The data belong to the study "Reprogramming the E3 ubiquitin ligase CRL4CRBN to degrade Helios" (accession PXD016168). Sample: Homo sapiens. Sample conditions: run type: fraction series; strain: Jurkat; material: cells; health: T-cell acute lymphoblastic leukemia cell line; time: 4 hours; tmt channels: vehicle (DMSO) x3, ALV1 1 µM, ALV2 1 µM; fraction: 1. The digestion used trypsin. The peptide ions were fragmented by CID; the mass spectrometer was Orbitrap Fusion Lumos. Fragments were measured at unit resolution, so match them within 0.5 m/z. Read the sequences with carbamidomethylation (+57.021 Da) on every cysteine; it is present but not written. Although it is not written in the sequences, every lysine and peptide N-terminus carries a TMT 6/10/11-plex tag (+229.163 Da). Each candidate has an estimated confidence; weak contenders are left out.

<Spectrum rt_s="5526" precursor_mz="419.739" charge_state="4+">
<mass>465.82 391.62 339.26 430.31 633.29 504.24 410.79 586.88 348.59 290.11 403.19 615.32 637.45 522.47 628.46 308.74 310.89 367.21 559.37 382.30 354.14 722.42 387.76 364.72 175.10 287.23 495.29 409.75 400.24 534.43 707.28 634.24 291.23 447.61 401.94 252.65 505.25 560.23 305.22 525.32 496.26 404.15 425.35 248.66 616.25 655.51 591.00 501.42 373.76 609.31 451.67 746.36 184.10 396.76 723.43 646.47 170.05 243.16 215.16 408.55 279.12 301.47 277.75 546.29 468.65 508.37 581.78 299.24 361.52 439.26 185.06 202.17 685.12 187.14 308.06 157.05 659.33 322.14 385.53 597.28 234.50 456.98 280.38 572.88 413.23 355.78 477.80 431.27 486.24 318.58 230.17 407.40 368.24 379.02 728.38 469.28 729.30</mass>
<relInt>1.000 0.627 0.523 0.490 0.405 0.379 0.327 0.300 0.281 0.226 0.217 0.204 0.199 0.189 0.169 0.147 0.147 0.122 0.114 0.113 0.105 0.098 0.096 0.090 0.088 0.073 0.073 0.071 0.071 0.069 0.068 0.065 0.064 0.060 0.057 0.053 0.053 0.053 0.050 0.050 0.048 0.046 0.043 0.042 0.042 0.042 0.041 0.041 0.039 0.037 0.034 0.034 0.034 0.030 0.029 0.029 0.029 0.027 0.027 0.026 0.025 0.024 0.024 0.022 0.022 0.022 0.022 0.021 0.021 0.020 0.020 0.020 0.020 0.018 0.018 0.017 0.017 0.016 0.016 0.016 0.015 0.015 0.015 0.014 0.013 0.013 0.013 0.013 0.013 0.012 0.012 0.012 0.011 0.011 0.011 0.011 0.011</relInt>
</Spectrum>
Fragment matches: y1 = 175.10, y2 = 290.11, b6(3+) = 310.89, a1 = 339.26, b7(3+) = 348.59, y6-18(2+) = 364.72, b1 = 367.21, b1 isotope = 368.24, y6(2+) = 373.76, b8(3+) = 391.62, y3 = 403.19, y3 isotope = 404.15, b5(2+) = 430.31, b6(2+) = 465.82, y4 = 504.24, y4 isotope = 505.25, b7(2+) = 522.47, b8(2+) = 586.88, b3 = 609.31, y5-18 = 615.32, b9-18(2+) = 628.46, y5 = 633.29, y5 isotope = 634.24, b9(2+) = 637.45, b4 = 722.42, b4 isotope = 723.43, y6 = 746.36
Rank 1: HEILHALETLDR (secure, 99%)
Mods: only the fixed ones
Formula: C71[13C]4H123N20[15N]O22
Theoretical neutral mass: 1674.9256 Da
Cleavages seen: 10 of 11
Source protein: Homeobox-containing protein 1 (HMBOX1, Q6NT76)
Species: Homo sapiens
Observed mass: 1674.927 Da
Residues whose order the peaks leave open: E2-I3